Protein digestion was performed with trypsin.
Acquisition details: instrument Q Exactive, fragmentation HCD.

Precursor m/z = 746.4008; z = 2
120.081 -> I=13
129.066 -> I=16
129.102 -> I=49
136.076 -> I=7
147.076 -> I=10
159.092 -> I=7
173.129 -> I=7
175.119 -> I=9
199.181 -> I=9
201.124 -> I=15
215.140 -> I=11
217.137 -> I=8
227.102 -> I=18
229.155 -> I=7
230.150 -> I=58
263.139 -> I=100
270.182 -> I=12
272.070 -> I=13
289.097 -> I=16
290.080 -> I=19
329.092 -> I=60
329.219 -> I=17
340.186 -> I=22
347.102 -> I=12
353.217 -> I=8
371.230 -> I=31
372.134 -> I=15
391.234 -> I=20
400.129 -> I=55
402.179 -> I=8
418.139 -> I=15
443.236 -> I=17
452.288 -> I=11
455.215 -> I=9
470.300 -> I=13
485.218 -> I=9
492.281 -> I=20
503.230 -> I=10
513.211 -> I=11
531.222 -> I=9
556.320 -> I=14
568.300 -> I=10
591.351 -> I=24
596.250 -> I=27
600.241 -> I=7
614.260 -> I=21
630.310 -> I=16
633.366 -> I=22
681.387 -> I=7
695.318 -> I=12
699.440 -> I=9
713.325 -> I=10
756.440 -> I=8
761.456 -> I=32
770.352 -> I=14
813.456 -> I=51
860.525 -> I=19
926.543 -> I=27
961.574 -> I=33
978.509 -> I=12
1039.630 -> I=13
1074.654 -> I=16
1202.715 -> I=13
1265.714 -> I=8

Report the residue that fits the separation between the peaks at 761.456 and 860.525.
A residue mass of 99.068, that of valine (V), matches the observed gap of 99.069.

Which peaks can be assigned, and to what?
120.08: imm(F)
129.07: internal GA
173.13: internal TV-CO
201.12: internal TV
215.14: internal LT
230.15: internal TK
263.14: y2
270.18: internal VGI
272.07: b2-H2O
289.10: internal C(+57.02)GA
290.08: b2
329.09: b3-H2O
329.22: internal VTK
347.10: b3
371.23: internal LTVG
391.23: y3
400.13: b4-H2O
402.18: internal C(+57.02)GAL
418.14: b4
492.28: y4
503.23: a5
513.21: b5-H2O
531.22: b5
591.35: y5
614.26: b6-H2O
713.33: b7-H2O
761.46: y7
770.35: b8-H2O
860.53: y8
961.57: y9
1074.65: y10
1202.72: y12

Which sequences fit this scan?
EC(+57.02)GALTVGIVTKPF, 99%

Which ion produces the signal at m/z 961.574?
Peak at m/z 961.574, assigned y9: the last 9 residues (TVGIVTKPF), charge 1+.